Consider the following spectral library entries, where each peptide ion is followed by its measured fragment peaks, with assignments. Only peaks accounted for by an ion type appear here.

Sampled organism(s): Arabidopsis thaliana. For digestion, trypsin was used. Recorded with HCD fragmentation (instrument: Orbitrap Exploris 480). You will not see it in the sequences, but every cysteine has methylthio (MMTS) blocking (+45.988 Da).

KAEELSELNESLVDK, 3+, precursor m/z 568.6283
129.103 25 <y1-H2O> | 130.087 9 <y1-NH3>
147.113 22 <y1> | 173.129 7 <int(LS-CO)>
183.114 5 <b2-NH3> | 189.088 6 <int(SE-CO)>
199.072 15 <int(SE-H2O)> | 200.140 7 <b2>
201.088 4 <int(AE)> | 201.124 15 <int(LS)>
217.083 14 <int(SE)> | 226.083 6 <int(NE-H2O)>
228.135 7 <int(LN)> | 244.094 16 <int(NE)>
244.130 4 <y2-H2O> | 262.141 46 <y2>
300.192 4 <int(SLV)> | 311.172 6 <b3-H2O>
312.156 8 <b3-NH3> | 320.670 5 <b6-H2O++>
329.183 7 <b3> | 330.166 6 <int(ELS)>
361.209 32 <y3> | 385.191 8 <b7-H2O++>
385.684 5 <b7-NH3++> | 415.219 4 <int(SLVD)>
440.215 5 <b4-H2O> | 444.211 6 <int(SELN)>
458.225 20 <b4> | 474.293 18 <y4>
543.316 9 <y5-H2O> | 553.300 10 <b5-H2O>
561.326 43 <y5> | 571.310 36 <b5>
640.331 24 <b6-H2O> | 658.345 14 <b6>
672.359 10 <y6-H2O> | 690.369 35 <y6>
759.389 9 <a7> | 769.377 20 <b7-H2O>
787.385 100 <b7> | 804.411 73 <y7>
882.460 6 <b8-H2O> | 900.471 24 <b8>
917.498 18 <y8> | 1014.517 8 <b9>
Confidence in the match: 0.99

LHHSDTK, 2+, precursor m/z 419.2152
129.103 66 <y1-H2O> | 147.113 67 <y1>
223.156 42 <a2> | 225.099 23 <int(HS)>
230.152 28 <y2-H2O> | 248.161 97 <y2>
251.151 100 <b2> | 340.127 64 <int(HSD)>
362.673 52 <y6++> | 441.172 29 <int(HSDT)>
450.217 30 <y4> | 569.267 46 <y5-H2O>
587.280 74 <y5> | 590.270 30 <b5>
Confidence in the match: 0.99

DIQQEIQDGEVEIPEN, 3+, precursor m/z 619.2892
133.061 64 <y1> | 201.124 62 <a2>
229.119 37 <b2> | 244.094 25 <y2-H2O>
262.105 8 <y2> | 302.099 12 <int(DGE)>
342.130 16 <y3-NH3> | 357.179 10 <b3>
359.156 100 <y3> | 371.191 8 <int(QEI)>
415.186 10 <int(GEVE)> | 597.253 10 <b5-NH3>
614.280 39 <b5> | 727.366 20 <b6>
855.424 7 <b7> | 1156.520 10 <b10>
Confidence in the match: 0.99

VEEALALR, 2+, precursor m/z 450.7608
157.134 2 <int(AL-CO)> | 158.093 4 <y1-NH3>
175.120 20 <y1> | 185.129 3 <int(AL)>
201.088 3 <int(EA)> | 201.124 61 <a2>
229.119 39 <b2> | 231.099 2 <int(EE-CO)>
241.083 3 <int(EE-H2O)> | 256.166 2 <int(ALA)>
259.093 5 <int(EE)> | 271.178 4 <y2-NH3>
288.204 9 <y2> | 296.161 2 <int(EAL-H2O)>
312.120 2 <int(EEA-H2O)> | 314.173 2 <int(EAL)>
330.131 3 <int(EEA)> | 342.214 4 <y3-NH3>
358.162 4 <b3> | 359.241 22 <y3>
385.210 3 <int(EALA)> | 429.201 2 <b4>
442.249 6 <precursor-NH3++> | 455.301 2 <y4-NH3>
472.326 17 <y4> | 543.363 41 <y5>
654.395 10 <y6-H2O> | 672.406 100 <y6>
783.438 8 <y7-H2O> | 801.449 49 <y7>
Confidence in the match: 0.99